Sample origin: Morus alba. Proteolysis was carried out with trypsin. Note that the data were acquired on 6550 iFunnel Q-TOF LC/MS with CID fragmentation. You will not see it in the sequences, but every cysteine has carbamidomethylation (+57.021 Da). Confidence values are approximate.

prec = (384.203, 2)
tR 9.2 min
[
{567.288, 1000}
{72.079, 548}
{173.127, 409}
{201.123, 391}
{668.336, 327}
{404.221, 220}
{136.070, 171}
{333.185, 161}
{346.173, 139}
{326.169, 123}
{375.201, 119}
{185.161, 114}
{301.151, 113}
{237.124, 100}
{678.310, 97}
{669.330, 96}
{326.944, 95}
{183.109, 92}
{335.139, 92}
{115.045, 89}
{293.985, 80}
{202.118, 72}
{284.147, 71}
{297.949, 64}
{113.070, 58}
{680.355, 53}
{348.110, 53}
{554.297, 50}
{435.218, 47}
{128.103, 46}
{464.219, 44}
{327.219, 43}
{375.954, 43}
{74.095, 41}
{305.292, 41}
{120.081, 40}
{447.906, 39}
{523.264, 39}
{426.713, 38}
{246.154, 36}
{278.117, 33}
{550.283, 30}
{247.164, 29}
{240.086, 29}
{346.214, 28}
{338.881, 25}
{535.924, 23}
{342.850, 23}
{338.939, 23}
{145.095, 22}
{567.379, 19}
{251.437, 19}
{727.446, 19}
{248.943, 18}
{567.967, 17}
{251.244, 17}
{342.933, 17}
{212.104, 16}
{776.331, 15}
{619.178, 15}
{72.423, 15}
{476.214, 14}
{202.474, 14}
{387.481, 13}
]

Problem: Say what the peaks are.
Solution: {"y2 +AR": 246.154, "y3 +S": 333.185, "y4 +A": 404.221, "y5 +Y": 567.288, "y5^2": 284.147, "y6 +T": 668.336, "b2 +VT": 201.123, "b4 +YA": 435.218, "b2-18": 183.109, "b3-18": 346.173, "a2": 173.127, "precursor-18^2": 375.201, "immonium V": 72.079}

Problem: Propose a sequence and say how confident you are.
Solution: VTYASAR 90%

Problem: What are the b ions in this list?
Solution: b2 and b4.

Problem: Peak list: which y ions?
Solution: y2, y3, y4, y5 and y6.

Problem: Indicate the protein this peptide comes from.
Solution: D-3-phosphoglycerate dehydrogenase (L484_027470, W9RY65, Morus notabilis), residues 231 to 237.

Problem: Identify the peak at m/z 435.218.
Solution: The ion b4 accounts for m/z 435.218: the first 4 residues (VTYA), charge 1+.